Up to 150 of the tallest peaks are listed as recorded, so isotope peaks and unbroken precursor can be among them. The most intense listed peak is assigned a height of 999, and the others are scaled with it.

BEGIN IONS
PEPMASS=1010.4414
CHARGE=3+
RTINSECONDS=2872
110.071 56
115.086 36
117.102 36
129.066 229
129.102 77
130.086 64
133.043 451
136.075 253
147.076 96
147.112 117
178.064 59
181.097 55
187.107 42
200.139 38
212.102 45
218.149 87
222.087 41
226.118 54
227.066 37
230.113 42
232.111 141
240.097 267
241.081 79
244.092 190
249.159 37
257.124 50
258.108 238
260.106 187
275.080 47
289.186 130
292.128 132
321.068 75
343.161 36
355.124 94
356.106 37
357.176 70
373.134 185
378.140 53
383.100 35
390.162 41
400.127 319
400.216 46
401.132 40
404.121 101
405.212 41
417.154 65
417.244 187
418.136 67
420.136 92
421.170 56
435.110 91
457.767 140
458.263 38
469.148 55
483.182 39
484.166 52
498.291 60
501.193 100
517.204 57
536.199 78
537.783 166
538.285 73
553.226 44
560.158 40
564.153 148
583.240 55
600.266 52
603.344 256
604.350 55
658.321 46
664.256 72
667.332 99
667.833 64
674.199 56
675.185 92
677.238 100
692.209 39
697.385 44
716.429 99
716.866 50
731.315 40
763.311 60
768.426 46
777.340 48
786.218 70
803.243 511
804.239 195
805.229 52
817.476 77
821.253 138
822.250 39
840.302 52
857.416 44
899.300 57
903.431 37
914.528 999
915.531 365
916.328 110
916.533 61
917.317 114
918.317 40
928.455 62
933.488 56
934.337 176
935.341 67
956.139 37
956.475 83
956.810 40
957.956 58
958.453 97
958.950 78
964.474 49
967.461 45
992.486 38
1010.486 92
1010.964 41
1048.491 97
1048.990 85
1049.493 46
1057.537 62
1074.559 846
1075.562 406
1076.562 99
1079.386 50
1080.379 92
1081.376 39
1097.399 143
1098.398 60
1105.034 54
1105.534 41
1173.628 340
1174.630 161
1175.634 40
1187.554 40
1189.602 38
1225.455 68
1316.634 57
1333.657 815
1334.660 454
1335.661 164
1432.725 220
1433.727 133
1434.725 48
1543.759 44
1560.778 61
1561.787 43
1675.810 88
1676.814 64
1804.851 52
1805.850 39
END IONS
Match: EQC(cam)C(cam)NELYQEDQVC(cam)VC(cam)PTLK(cm)QAAK (prob. 75%)
Annotated peaks:
- 914.53: y8
- 1074.56: y9
- 1333.66: y11
- 803.24: b6-H2O
- 1334.66: y11 iso1
- 133.04: imm. C(cam)
- 1075.56: y9 iso1
- 915.53: y8 iso1
- 1173.63: y10
- 400.13: b3-H2O
- 240.10: b2-H2O
- 603.34: y5
- 136.08: imm. Y
- 258.11: b2
- 1432.73: y12
- 804.24: b6-H2O iso1
- 244.09: int. NE
- 417.24: y4
- 260.11: int. VC(cam)
- 373.13: int. QED
- 934.34: b7
- 537.78: y9++
- 1335.66: y11 iso2
- 1174.63: y10 iso1
- 564.15: int. C(cam)C(cam)NE
- 1097.40: b8
- 232.11: int. VC(cam)-CO
- 457.77: y8++
- 821.25: b6
- 1433.73: y12 iso1
- 292.13: int. YQ
- 289.19: y3
- 147.11: y1
- 917.32: b7-NH3
- 916.33: b7-H2O
- 404.12: int. C(cam)NE
- 501.19: int. QEDQ
- 667.33: y11++
- 1076.56: y9 iso2
- 716.43: y6
- 958.45: y16-NH3++
- 1048.49: y17++
- 355.12: int. QED-H2O
- 420.14: int. C(cam)VC(cam)
- 675.19: b5-NH3
- 1080.38: b8-NH3
- 435.11: int. C(cam)C(cam)N
- 1675.81: y14
- 218.15: y2
- 1048.99: y17++ iso1
- 241.08: b2-NH3
- 958.95: y16-NH3++ iso1
- 536.20: int. YQED
- 129.10: y1-H2O
- 817.48: y7
- 321.07: int. C(cam)C(cam)
- 538.29: y9++ iso1
- 357.18: int. NEL
- 1225.46: b9
- 935.34: b7 iso1
- 418.14: b3
- 130.09: y1-NH3
- 667.83: y11++ iso1
- 1676.81: y14 iso1
- 1057.54: y9-NH3
- 916.53: y8 iso2
- 1560.78: y13
- 498.29: int. PTLK(cm)
- 1098.40: b8 iso1
- 957.96: y16-H2O++
- 517.20: int. C(cam)NEL
- 1316.63: y11-NH3
- 421.17: int. YQE
- 674.20: b5-H2O
- 604.35: y5 iso1
- 1105.03: y18++
- 1804.85: y15
- 1079.39: b8-H2O
- 716.87: y12++
- 1434.73: y12 iso2
- 275.08: int. C(cam)N
- 400.22: y4-NH3
- 1049.49: y17++ iso2
- 658.32: y11-H2O++
- 1543.76: y13-NH3
- 697.39: int. PTLK(cm)QA
- 1561.79: y13 iso1
- 230.11: a2
- 405.21: int. LYQ
- 1105.53: y18++ iso1
- 918.32: b7-NH3 iso1
- 560.16: b4-H2O
- 401.13: b3-H2O iso1
- 1175.63: y10 iso2
- 822.25: b6 iso1
- 1805.85: y15 iso1
- 692.21: b5
- 1081.38: b8-NH3 iso1
- 200.14: y2-H2O
- 343.16: int. DQV

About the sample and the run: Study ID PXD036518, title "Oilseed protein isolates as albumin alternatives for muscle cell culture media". The sample: organism: Brassica napus; material: rapeseed protein isolate; extract: alkaline extraction, acid precipitation, soluble at pH 7.2, ultrafiltration 3 kDa. Protease: trypsin. Which instrument and fragmentation? Orbitrap Exploris 480 and HCD.